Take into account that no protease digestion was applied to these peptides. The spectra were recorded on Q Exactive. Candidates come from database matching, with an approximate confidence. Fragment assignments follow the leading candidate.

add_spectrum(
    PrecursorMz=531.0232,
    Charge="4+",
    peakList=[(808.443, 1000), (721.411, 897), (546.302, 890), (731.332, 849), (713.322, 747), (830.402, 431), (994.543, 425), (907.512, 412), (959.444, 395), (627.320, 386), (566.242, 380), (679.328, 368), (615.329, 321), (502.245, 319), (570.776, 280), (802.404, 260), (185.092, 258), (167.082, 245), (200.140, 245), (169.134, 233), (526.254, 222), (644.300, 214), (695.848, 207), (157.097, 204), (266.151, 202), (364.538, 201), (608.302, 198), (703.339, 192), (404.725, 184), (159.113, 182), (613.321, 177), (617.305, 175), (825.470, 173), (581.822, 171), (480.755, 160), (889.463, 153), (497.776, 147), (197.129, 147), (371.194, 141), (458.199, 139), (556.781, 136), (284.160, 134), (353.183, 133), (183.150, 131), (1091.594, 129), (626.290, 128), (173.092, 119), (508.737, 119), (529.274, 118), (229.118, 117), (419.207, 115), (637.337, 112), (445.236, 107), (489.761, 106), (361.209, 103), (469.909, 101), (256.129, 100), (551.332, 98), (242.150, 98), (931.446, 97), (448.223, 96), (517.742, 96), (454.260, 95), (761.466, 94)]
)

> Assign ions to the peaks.
721.411 = y(6), 361.209 = y(6)²⁺, 808.443 = y(7), 404.725 = y(7)²⁺, 907.512 = y(8), 454.260 = y(8)²⁺, 994.543 = y(9), 497.776 = y(9)²⁺, 1091.594 = y(10), 546.302 = y(10)²⁺, 364.538 = y(10)³⁺, 581.822 = y(11)²⁺, 458.199 = b(4), 644.300 = b(6), 731.332 = b(7), 830.402 = b(8), 959.444 = b(9), 242.150 = y(2)-H2O, 637.337 = y(12)-H2O²⁺, 626.290 = b(6)-H2O, 713.322 = b(7)-H2O, 703.339 = a(7), 802.404 = a(8), 931.446 = a(9), 157.097 = int(PS-CO), 167.082 = int(PS-H2O), 185.092 = int(PS), 229.118 = int(EV), 256.129 = int(APS), 266.151 = int(PSV-H2O), 284.160 = int(PSV), 371.194 = int(PSVS)

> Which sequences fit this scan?
1) DGREVSSVEAPSVSPARHQL 99%

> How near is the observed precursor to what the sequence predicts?
Compared with the calculated m/z (531.0225), the error amounts to +1.2 ppm.

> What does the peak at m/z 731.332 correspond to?
The ion at m/z 731.332 is b(7), corresponding to the first 7 residues (DGREVSS), charge 1+.